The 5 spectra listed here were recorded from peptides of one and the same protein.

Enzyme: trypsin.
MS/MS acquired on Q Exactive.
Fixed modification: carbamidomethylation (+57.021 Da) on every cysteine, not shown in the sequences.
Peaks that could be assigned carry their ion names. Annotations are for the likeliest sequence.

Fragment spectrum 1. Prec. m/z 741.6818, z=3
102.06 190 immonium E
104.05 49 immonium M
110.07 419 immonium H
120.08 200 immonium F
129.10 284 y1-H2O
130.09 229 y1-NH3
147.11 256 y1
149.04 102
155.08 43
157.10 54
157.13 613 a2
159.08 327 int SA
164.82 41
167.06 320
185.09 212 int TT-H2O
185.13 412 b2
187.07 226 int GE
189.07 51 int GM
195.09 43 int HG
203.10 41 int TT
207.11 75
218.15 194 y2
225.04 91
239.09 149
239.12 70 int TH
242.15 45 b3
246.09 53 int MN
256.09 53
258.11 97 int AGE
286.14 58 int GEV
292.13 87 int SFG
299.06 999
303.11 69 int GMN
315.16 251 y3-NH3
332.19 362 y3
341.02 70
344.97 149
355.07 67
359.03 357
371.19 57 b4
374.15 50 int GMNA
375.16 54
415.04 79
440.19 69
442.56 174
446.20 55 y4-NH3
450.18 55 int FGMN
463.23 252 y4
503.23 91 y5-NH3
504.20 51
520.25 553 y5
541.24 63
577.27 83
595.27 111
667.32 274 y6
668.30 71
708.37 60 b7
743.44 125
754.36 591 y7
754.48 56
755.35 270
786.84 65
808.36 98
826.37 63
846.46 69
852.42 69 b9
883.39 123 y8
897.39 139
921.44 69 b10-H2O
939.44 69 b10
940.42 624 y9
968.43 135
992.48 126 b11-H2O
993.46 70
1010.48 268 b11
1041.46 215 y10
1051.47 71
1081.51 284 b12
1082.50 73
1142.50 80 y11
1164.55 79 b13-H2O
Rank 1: IAGEVTHGSSAATTGESFGMNAK, probability 0.99

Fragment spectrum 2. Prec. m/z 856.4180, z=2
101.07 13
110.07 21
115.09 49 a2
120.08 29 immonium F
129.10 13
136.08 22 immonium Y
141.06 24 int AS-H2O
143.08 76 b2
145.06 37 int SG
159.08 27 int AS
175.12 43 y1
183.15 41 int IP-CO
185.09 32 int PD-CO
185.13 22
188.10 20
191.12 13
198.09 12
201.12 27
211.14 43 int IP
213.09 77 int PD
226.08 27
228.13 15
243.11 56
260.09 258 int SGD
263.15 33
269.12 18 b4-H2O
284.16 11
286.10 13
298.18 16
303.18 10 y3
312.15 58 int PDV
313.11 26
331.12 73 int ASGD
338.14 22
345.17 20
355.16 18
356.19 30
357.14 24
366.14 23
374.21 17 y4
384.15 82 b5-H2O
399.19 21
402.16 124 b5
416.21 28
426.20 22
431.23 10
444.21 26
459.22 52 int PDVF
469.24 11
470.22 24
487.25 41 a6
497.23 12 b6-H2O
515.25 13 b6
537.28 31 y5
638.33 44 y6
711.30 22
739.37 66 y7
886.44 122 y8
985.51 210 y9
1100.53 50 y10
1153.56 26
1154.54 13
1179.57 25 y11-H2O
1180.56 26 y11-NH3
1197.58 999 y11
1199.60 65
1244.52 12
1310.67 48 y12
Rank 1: AASGDIPDVFTTYAGAR, probability 0.99

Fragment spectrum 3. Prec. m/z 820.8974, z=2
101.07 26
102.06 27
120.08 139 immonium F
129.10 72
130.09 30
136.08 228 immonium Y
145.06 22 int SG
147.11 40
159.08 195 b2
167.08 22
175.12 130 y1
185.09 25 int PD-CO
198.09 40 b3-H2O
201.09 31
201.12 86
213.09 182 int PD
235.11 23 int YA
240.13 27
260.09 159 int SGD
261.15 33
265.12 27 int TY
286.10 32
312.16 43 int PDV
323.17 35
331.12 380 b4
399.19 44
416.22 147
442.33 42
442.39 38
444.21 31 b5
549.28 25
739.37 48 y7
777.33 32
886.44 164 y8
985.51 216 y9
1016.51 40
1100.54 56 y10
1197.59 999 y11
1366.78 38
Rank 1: ASGDIPDVFTTYAGAR, probability 0.99

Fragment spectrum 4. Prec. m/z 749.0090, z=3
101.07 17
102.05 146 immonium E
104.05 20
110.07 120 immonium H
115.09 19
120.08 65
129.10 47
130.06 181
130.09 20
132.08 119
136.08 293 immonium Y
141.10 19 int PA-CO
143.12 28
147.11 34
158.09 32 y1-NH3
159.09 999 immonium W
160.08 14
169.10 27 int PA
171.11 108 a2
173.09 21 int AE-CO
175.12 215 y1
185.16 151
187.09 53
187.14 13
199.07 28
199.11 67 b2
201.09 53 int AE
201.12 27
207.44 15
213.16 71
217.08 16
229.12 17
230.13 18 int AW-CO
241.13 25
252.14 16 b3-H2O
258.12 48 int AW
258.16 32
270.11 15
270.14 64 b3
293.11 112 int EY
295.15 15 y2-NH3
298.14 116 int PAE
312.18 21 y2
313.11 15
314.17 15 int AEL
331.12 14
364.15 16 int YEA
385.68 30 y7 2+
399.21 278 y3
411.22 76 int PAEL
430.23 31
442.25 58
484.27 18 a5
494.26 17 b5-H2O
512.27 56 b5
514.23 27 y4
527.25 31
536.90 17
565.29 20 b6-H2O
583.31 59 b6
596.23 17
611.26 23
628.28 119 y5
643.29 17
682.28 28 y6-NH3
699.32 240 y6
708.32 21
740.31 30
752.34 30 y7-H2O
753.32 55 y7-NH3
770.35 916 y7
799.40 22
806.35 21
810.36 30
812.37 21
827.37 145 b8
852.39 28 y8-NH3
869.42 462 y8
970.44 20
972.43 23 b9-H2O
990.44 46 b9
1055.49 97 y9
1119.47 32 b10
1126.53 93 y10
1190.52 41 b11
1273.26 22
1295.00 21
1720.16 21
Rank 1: TPAELAN(+0.98)EYEAWVAANDSHR, probability 0.95

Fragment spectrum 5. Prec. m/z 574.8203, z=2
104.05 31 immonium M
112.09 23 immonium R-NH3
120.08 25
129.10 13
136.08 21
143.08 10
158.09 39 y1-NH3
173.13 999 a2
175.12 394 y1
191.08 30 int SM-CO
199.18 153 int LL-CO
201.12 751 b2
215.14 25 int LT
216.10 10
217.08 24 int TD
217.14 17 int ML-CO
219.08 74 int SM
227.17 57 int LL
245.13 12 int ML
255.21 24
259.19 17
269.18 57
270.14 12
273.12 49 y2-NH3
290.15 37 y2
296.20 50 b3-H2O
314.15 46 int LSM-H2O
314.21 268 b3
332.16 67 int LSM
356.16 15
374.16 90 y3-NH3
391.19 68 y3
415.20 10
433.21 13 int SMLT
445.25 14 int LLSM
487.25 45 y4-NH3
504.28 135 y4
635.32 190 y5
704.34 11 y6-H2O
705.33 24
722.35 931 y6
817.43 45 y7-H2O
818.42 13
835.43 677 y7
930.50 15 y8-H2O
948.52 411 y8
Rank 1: SLLLSMLTDR, probability 0.99

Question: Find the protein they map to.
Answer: Multiple sugar transport system substrate-binding protein (HMPREF9195_01391, A0AA87NRL8, Treponema medium).

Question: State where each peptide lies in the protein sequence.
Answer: AASGDIPDVFTTYAGAR (87-103), ASGDIPDVFTTYAGAR (88-103), SLLLSMLTDR (203-212), IAGEVTHGSSAATTGESFGMNAK (304-326), TPAELANEYEAWVAANDSHR (415-434).

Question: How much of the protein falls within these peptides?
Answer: Sequence coverage is 16% (70 of 436 residues).